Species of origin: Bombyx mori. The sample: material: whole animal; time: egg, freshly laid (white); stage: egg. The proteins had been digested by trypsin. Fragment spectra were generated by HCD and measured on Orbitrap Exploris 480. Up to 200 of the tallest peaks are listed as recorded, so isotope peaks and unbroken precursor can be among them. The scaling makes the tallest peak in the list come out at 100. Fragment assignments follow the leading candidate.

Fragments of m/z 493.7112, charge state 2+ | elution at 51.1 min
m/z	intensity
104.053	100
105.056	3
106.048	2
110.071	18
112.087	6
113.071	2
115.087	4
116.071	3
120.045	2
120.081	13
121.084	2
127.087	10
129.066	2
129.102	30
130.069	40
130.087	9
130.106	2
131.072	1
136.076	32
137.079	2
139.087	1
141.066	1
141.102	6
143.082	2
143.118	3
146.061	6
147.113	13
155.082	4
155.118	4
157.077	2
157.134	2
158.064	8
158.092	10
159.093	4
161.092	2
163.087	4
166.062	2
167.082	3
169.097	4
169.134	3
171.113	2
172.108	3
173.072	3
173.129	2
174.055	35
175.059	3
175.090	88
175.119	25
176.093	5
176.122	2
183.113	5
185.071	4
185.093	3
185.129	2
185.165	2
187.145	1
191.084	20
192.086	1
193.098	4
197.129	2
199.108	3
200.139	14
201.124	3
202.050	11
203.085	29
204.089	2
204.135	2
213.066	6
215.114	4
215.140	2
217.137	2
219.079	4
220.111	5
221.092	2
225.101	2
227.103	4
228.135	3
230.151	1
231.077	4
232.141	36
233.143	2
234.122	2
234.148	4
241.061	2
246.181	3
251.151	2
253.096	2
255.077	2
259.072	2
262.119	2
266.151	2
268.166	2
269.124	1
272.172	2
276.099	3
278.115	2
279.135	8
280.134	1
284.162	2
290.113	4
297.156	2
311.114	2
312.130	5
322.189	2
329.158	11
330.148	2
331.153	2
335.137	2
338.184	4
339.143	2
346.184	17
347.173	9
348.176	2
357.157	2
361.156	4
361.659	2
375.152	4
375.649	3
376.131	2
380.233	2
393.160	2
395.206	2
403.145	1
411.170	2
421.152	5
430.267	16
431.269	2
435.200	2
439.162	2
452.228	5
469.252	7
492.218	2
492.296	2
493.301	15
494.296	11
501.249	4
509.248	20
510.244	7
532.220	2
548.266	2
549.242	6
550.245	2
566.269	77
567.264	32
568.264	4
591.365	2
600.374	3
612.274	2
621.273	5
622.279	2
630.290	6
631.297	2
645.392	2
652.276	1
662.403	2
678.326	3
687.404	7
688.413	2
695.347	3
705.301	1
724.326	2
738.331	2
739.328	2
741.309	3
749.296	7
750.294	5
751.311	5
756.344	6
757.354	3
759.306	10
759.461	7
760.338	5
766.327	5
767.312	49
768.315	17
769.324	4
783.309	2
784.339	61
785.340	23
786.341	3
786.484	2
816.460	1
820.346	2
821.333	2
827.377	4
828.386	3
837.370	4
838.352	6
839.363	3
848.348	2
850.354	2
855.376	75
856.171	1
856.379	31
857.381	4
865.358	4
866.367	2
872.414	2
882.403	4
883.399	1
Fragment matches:
104.05 imm M
105.06 imm M isotope
112.09 imm R-17
136.08 imm Y
137.08 imm Y isotope
158.09 y1-17
159.09 imm W
175.09 a2
175.12 y1
176.09 a2 isotope
176.12 y1 isotope
193.10 int GY-28
203.09 b2
204.09 b2 isotope
215.11 y2-17
221.09 int GY
232.14 y2
233.14 y2 isotope
262.12 int AW(+31.99)-28
276.10 int W(+31.99)G
278.12 int YN
290.11 int AW(+31.99)
329.16 y3-17
335.14 int GYN
346.18 y3
393.16 a3
403.15 b3-18
421.15 b3
439.16 int W(+31.99)GY
509.25 y4
549.24 y5-17
550.25 y5-17 isotope
566.27 y5
767.31 y6-17
768.32 y6-17 isotope
769.32 y6-17 2nd isotope
784.34 y6
785.34 y6 isotope
786.34 y6 2nd isotope
838.35 y7-17
855.38 y7
856.38 y7 isotope
857.38 y7 2nd isotope
Best match: MAW(+31.99)GYNGR
Probability: 90%
Calculated monoisotopic mass: 985.4076 Da
Precursor mass error: +0.3 ppm
Cleavages seen: 7 of 7
Precursor neutral mass: 985.408 Da
Order not fixed by the main ion series: none